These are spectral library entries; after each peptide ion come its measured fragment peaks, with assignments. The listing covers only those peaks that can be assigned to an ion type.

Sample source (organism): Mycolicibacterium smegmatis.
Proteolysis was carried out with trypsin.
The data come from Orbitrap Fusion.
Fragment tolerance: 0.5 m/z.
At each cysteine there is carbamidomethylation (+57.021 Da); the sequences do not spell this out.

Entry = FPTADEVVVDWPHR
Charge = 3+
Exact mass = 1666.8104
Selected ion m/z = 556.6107
        mz  intensity annotation
--------------------------------
    159.08        759      Imm-W
    175.16        999         y1
    392.32        218      y3-17
    409.25        819         y3
    595.36        719         y4
    710.32        369         y5
    761.28        222      y13^2
    809.41        381         y6
Conf.: 99%

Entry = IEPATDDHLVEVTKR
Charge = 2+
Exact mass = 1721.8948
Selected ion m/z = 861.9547
        mz  intensity annotation
--------------------------------
    175.12        145         y1
    215.16        115         a2
    243.22         75         b2
    404.36         59         y3
    491.43         62       y8^2
    503.33         46         y4
    548.81         57       y9^2
    632.32        108         y5
    647.94         51   y11-18^2
    657.05        165      y11^2
    692.36         86      y12^2
    731.67        268         y6
    741.06        999      y13^2
    796.58        179   y14-18^2
    805.63         77      y14^2
    844.63        170         y7
    981.68        162         y8
   1063.62         45        a10
   1096.71         69         y9
   1211.86         52        y10
   1312.72         42        y11
Conf.: 99%

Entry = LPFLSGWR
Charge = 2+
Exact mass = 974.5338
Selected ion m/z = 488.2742
        mz  intensity annotation
--------------------------------
    120.21         93      Imm-F
    158.06         40      y1-17
    159.09        166      Imm-W
    175.11        221         y1
    183.13        166         a2
    211.11        128         b2
    344.21         80      y2-17
    358.26        107         b3
    361.20         47         y2
    401.16         45      y3-17
    418.25        146         y3
    422.74         53    y7-18^2
    431.88        378       y7^2
    471.33         51         b4
    505.25        627         y4
    506.21         71 y4 isotope
    601.31         50      y5-17
    618.36        967         y5
    619.37        213 y5 isotope
    747.44         56      y6-18
    765.42        999         y6
    766.39        303 y6 isotope
    862.49        336         y7
    863.45        111 y7 isotope
Conf.: 99%